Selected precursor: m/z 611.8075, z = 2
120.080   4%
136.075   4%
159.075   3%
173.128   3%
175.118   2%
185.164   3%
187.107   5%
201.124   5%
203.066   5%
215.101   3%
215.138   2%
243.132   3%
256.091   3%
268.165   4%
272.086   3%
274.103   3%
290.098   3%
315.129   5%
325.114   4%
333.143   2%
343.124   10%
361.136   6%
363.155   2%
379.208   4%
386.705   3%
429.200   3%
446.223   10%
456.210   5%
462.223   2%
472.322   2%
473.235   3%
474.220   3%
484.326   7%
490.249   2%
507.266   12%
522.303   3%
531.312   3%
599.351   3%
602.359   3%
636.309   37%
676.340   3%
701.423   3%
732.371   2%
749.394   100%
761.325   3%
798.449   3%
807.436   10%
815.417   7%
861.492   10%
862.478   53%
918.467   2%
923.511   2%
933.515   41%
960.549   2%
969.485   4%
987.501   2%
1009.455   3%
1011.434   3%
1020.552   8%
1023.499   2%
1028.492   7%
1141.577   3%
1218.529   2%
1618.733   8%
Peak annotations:
120.080 → imm F
159.075 → int(SA)
175.118 → y1
203.066 → b2
215.138 → int(LE-CO)
243.132 → int(LE)
256.091 → int(N(deam)SA-H2O)
272.086 → b3-H2O
274.103 → int(N(deam)SA)
290.098 → b3
333.143 → a4
343.124 → b4-H2O
361.136 → b4
379.208 → y3
446.223 → a5
456.210 → b5-H2O
474.220 → b5
507.266 → y4
636.309 → y5
732.371 → y6-NH3
749.394 → y6
862.478 → y7
933.515 → y8
1020.552 → y9
Matches: {"SN(deam)SAILEQFGR": "secure"}
Modified residues: deamidation on N2
Bond coverage: 8 of 10
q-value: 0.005
Measured neutral mass: 1221.600 Da

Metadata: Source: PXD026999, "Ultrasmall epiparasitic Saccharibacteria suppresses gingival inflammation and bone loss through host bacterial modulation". The sample is from Schaalia odontolytica. Conditions of this sample: material: cell wall; medium: brain heart infusion (BHI) broth; time: 24 h growth; extract: mutanolysin-released cell wall proteins. Digestion enzyme: trypsin. Spectra from Orbitrap Fusion.